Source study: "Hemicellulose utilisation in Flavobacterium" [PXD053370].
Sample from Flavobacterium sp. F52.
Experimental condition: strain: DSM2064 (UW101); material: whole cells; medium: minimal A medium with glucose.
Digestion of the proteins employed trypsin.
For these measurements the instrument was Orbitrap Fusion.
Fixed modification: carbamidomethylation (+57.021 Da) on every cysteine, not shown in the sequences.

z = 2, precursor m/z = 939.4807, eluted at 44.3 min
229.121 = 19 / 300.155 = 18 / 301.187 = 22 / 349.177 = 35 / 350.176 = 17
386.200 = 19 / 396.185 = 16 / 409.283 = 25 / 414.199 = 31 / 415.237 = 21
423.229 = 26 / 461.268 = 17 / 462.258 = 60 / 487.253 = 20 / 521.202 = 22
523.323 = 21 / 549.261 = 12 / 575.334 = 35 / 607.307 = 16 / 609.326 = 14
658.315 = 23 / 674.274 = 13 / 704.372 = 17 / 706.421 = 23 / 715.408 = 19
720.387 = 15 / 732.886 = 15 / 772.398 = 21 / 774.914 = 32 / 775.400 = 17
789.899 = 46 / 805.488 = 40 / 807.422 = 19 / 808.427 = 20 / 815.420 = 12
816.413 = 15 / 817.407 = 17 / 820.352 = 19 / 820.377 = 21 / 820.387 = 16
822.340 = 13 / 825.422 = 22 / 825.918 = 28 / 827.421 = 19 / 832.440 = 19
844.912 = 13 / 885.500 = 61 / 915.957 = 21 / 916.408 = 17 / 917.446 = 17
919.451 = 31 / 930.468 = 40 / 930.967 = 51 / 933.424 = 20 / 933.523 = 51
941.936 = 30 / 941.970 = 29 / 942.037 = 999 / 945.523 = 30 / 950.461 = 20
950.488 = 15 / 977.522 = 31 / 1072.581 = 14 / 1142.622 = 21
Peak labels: b2 229.12, b3 300.16, y3 349.18, y4 462.26, y5 575.33, b6-NH3 674.27, y6 704.37, y13^2 789.90, y7-NH3 815.42, y14-H2O^2 816.41, b7 820.35, y14^2 825.42, y14^2 M+1 825.92, y7 832.44, b8-NH3 916.41, parent-H2O^2 930.47, parent-NH3^2 930.97, b8 933.42, y8 945.52
Proposed sequence: DIAYNNEILQELLN(+0.98)SK (low, 55%)